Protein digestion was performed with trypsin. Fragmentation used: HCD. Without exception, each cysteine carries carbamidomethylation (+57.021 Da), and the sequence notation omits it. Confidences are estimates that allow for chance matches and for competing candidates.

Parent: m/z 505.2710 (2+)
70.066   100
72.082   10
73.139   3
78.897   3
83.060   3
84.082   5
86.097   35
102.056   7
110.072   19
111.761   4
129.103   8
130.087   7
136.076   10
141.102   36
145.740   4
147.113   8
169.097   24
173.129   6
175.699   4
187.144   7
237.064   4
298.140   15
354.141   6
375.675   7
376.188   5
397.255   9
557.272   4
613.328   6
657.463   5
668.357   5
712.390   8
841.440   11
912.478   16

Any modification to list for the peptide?
No, there is none to report.

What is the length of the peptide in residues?
9 residues in total.

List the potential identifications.
PAEVSEHLK
Est. probability: 99%

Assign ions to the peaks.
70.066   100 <imm. P>
72.082   10 <imm. V>
73.139   3 <unassigned>
78.897   3 <unassigned>
83.060   3 <unassigned>
84.082   5 <imm. K-17>
86.097   35 <imm. L/I>
102.056   7 <imm. E>
110.072   19 <imm. H>
111.761   4 <unassigned>
129.103   8 <y1-18>
130.087   7 <y1-17>
136.076   10 <unassigned>
141.102   36 <a2>
145.740   4 <unassigned>
147.113   8 <y1>
169.097   24 <b2>
173.129   6 <unassigned>
175.699   4 <unassigned>
187.144   7 <unassigned>
237.064   4 <unassigned>
298.140   15 <b3>
354.141   6 <SEH internal>
375.675   7 <b7^2>
376.188   5 <unassigned>
397.255   9 <y3>
557.272   4 <unassigned>
613.328   6 <y5>
657.463   5 <unassigned>
668.357   5 <unassigned>
712.390   8 <unassigned>
841.440   11 <y7>
912.478   16 <y8>

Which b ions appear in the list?
b2, b3 and b7.